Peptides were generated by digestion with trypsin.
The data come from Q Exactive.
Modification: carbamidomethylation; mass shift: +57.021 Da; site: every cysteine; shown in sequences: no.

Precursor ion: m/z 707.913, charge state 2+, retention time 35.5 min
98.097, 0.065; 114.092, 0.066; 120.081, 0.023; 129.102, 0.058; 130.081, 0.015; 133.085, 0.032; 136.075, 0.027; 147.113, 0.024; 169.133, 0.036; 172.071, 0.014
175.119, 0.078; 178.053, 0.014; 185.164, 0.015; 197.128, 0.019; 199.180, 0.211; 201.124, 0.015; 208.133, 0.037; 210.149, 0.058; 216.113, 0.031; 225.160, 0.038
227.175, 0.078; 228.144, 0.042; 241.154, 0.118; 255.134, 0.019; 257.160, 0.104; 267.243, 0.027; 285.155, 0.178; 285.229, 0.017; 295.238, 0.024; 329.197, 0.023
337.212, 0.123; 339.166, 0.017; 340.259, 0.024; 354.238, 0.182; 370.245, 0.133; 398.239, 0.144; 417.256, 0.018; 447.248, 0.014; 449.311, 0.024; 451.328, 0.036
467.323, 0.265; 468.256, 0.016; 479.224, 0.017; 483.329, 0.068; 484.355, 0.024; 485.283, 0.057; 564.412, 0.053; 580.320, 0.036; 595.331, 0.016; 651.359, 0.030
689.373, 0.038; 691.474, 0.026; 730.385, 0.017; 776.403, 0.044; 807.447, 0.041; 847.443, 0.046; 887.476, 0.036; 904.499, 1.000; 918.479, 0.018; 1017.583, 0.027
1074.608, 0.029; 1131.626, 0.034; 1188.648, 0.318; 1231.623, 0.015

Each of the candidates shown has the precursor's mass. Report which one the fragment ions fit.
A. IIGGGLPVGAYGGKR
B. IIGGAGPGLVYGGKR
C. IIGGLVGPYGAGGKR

The answer is A. The b and y ions that match come to 12 for A, 8 for B and 7 for C.

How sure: 0.99
What each peak is: immonium Y (136.075), internal PV-CO (169.133), internal GGG (172.071), y1 (175.119), internal PV (197.128), a2 (199.180), b2 (227.175), internal IGGG (285.155), a5 (370.245), b5 (398.239), y4 (417.256), y5 (580.320), y6 (651.359), y8 (807.447), y9-NH3 (887.476), y9 (904.499), y10 (1017.583), y11 (1074.608), y12 (1131.626), y13 (1188.648)